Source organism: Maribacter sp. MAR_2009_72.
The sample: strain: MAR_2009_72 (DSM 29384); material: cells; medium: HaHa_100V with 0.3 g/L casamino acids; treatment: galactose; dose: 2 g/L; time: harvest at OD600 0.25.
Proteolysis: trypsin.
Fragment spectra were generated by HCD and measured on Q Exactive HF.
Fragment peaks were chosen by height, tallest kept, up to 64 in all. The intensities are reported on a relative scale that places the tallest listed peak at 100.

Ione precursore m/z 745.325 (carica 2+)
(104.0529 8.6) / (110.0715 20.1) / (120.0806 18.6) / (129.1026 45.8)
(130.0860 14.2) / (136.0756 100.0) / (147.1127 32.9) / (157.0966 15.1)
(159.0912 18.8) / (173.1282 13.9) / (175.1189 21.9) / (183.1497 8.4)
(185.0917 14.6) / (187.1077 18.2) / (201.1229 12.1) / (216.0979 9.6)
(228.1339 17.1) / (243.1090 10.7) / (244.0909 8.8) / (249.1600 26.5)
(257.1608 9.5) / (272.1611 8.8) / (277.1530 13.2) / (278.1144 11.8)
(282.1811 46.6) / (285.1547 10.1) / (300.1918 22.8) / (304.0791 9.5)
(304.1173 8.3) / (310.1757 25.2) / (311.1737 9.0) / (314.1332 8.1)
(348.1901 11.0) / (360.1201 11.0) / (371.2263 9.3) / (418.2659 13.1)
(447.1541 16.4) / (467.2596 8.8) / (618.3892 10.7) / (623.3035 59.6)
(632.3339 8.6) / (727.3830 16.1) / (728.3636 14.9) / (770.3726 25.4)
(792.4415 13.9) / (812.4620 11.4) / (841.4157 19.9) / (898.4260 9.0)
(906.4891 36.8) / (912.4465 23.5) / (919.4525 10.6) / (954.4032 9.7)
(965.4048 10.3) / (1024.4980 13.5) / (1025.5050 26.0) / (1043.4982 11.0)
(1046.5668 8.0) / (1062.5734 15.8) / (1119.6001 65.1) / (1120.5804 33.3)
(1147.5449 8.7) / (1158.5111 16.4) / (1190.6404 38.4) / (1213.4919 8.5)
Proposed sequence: SPM[+15.9949]DMAAFPTDYK (firm)
Modifications: oxidation on M3 | Intensity explained: 38%
Annotated peaks:
M immonium: 104.05
F immonium: 120.08
y1-H2O: 129.10
y1-NH3: 130.09
Y immonium: 136.08
y1: 147.11
a2: 157.10
b2: 185.09
y2: 310.18
internal PTD: 314.13
internal PM[+15.9949]D: 360.12
b4: 447.15
y5: 623.30
y6: 770.37
y7: 841.42
y8: 912.45
y10: 1158.51